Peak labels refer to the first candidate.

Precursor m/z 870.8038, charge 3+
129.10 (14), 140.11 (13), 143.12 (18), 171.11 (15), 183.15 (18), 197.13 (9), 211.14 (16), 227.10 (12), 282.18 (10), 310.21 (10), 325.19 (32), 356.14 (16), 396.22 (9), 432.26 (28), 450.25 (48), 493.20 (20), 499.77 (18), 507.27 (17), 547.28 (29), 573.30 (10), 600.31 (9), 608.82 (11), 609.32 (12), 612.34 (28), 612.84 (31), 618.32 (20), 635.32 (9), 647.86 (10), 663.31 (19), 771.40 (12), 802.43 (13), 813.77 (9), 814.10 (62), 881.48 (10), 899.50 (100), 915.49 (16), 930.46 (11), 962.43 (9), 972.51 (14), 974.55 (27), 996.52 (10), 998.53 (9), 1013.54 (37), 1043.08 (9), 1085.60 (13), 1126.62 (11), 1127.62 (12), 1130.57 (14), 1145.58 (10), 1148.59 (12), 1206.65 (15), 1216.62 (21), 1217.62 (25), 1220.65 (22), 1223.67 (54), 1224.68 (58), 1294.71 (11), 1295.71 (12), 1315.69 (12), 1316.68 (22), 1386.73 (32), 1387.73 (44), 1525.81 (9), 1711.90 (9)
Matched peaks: y3 432.26, y9 1127.62, y10 1224.68, y10^2 612.84, y11 1295.71, y13 1525.81, y17^2 974.55, y18^2 1043.08, y21^2 1220.65, y21^3 814.10, b2 171.11, b6 663.31, b9 972.51, b10 1085.60, b12 1315.69, b13 1386.73, y1-18 129.10, y5-17 600.31, y8-18 996.52, y10-18 1206.65, a2 143.12, a6 635.32, internal-APL 282.18, internal-PVL 310.21, internal-PLN 325.19, internal-PEE 356.14, internal-APLN 396.22, internal-PEEH 493.20, b13 M+1 1387.73
Likeliest peptide: VAPEEHPVLLTEAPLNPK[+58.0055]ANREK, very weak
Measured neutral mass: 2609.390 Da

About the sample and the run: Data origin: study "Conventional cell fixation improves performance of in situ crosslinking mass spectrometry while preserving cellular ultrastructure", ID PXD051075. Species listed for the study: Escherichia coli and Homo sapiens. The sample: strain: A549; material: cells; treatment: no fixation; dose: 1 mM labeling reagent; time: 30 min labeling; medium: Ham's F-12K with 10% FBS. The digestion used trypsin. MS2 spectra: HCD, acquired on Orbitrap Eclipse.